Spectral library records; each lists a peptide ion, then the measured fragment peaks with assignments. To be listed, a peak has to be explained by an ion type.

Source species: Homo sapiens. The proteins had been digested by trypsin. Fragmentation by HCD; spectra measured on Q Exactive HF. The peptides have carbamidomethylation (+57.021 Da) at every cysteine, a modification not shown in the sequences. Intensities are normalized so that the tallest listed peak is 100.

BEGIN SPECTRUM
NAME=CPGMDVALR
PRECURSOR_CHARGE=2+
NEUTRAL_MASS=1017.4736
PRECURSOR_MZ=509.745
ProductMz|int|Ion
133.043|38|a1
158.092|14|y1-NH3
175.119|94|y1
230.095|9|a2
240.080|10|b2-H2O
258.091|10|b2
288.204|9|y2
315.112|21|b3
359.240|21|y3
429.730|30|y8++
458.307|39|y4
573.341|35|y5
704.375|26|y6
761.398|100|y7
858.451|30|y8
END SPECTRUM
Confidence: very strong, 99%

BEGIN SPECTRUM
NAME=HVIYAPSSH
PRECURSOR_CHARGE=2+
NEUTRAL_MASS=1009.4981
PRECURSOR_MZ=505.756
ProductMz|int|Ion
110.072|100|immonium H
136.076|11|immonium Y
138.066|13|y1-H2O
156.077|44|y1
209.140|59|a2
225.100|11|y2-H2O
237.135|40|b2
243.110|10|y2
332.211|19|b3-H2O
350.220|6|b3
409.184|11|y4-H2O
427.194|41|y4
498.236|9|y5
661.289|6|y6
774.388|8|y7
END SPECTRUM
Confidence: very strong, 99%

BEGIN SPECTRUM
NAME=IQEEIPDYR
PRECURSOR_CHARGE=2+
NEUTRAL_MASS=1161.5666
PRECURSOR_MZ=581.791
ProductMz|int|Ion
136.076|25|immonium Y
158.092|9|y1-NH3
175.119|50|y1
225.123|16|b2-NH3
242.150|34|b2
321.157|9|y2-NH3
338.182|100|y2
371.193|9|b3
387.153|7|int(QEE)
533.236|12|y4-NH3
550.262|37|y4
663.349|17|y5
792.386|14|y6
903.418|7|y7-H2O
921.432|55|y7
END SPECTRUM
Confidence: very strong, 99%

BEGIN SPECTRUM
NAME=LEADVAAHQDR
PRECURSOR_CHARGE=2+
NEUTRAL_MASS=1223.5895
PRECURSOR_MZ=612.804
ProductMz|int|Ion
110.072|38|immonium H
158.093|11|y1-NH3
175.119|89|y1
215.139|82|a2
243.134|85|b2
286.139|14|int(ADV)
298.104|10|int(EAD-H2O)
314.171|12|b3
316.114|10|int(EAD)
349.172|11|y6++
398.707|11|y7++
418.204|16|y3
429.196|22|b4
491.739|19|y9++
555.265|43|y4
626.300|59|y5
697.337|100|y6
796.408|42|y7
911.434|36|y8
982.470|72|y9
1111.519|19|y10
END SPECTRUM
Confidence: very strong, 99%